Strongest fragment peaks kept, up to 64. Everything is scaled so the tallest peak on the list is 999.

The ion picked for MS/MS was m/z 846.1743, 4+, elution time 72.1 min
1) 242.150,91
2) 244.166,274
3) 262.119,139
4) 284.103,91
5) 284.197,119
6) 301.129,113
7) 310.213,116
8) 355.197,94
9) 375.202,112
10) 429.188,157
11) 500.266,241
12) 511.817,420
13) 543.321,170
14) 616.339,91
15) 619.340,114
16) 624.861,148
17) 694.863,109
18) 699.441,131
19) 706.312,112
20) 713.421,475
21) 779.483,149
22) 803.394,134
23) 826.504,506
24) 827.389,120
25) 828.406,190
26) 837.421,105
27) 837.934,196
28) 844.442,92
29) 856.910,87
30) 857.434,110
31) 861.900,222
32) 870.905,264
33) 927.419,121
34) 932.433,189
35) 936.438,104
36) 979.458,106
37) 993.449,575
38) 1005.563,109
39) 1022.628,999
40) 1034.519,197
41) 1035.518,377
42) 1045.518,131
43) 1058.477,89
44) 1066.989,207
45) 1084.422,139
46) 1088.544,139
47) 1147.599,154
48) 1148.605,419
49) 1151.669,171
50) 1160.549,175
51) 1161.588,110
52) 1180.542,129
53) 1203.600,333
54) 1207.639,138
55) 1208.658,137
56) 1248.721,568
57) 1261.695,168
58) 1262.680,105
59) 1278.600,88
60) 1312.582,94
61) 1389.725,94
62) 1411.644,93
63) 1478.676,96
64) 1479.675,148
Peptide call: TGDTMSDEKHPIVLESMNFPEPVIGIAVEPK picked at isotope +1 85%
Modifications: none | Calculated mass: 3379.6680 Da | Intensity explained: 53% | Cleavages seen: 14 of 30 | Neutral mass: 3380.668 Da (M+1 peak)
Labelled peaks:
* 242.150 = internal-GIA
* 244.166 = y2
* 262.119 = internal-NF
* 284.197 = internal-IGI
* 310.213 = internal-PIV
* 355.197 = y3-H2O
* 511.817 = y10++
* 543.321 = y5
* 624.861 = y12++
* 713.421 = y7
* 826.504 = y8
* 827.389 = b15++
* 861.900 = b16-H2O++
* 870.905 = b16++
* 927.419 = b17-H2O++
* 936.438 = b17++
* 993.449 = b18++
* 1022.628 = y10
* 1058.477 = b19-NH3++
* 1066.989 = b19++
* 1084.422 = b10-H2O
* 1151.669 = y11
* 1208.658 = y22++
* 1248.721 = y12
* 1312.582 = b12
* 1411.644 = b13

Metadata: The sample under study is from Maribacter sp. MAR_2009_72. The sample: strain: MAR_2009_72 (DSM 29384); material: cells; medium: HaHa_100V with 0.3 g/L casamino acids; treatment: galactose; dose: 2 g/L; time: harvest at OD600 0.25. Enzyme: trypsin. How were the spectra acquired? On Q Exactive HF, using HCD.